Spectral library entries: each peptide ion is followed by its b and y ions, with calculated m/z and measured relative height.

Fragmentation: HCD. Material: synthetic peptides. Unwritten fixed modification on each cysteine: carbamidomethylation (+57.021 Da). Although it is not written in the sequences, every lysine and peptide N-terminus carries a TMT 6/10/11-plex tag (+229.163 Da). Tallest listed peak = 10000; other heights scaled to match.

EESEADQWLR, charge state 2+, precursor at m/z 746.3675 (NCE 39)
```
	ion at 175.119, 8501 <y1>
	ion at 288.203, 900 <y2>
	ion at 359.213, 3000 <b1>
	ion at 474.282, 800 <y3>
	ion at 488.255, 2700 <b2>
	ion at 575.287, 1500 <b3>
	ion at 602.341, 10000 <y4>
	ion at 704.330, 3501 <b4>
	ion at 717.368, 300 <y5>
	ion at 775.367, 2300 <b5>
	ion at 788.405, 1600 <y6>
	ion at 890.394, 8301 <b6>
	ion at 917.448, 500 <y7>
	ion at 1004.480, 1500 <y8>
	ion at 1018.453, 4099 <b7>
	ion at 1133.522, 1600 <y9>
	ion at 1204.532, 700 <b8>
```

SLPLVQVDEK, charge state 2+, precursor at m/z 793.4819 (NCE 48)
```
	ion at 317.202, 10000 <b1>
	ion at 376.276, 1801 <y1>
	ion at 430.286, 4099 <b2>
	ion at 505.318, 2100 <y2>
	ion at 527.339, 800 <b3>
	ion at 620.345, 800 <y3>
	ion at 640.423, 1500 <b4>
	ion at 719.414, 600 <y4>
	ion at 739.492, 500 <b5>
	ion at 847.472, 400 <y5>
	ion at 867.550, 200 <b6>
	ion at 946.541, 200 <y6>
```

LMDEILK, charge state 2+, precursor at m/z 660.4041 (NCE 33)
```
	ion at 343.254, 5698 <b1>
	ion at 376.276, 5698 <y1>
	ion at 474.295, 3000 <b2>
	ion at 489.360, 3401 <y2>
	ion at 589.322, 10000 <b3>
	ion at 602.444, 2500 <y3>
	ion at 718.364, 3899 <b4>
	ion at 731.486, 7002 <y4>
	ion at 831.448, 3301 <b5>
	ion at 846.513, 2900 <y5>
	ion at 944.532, 2600 <b6>
	ion at 977.554, 4600 <y6>
```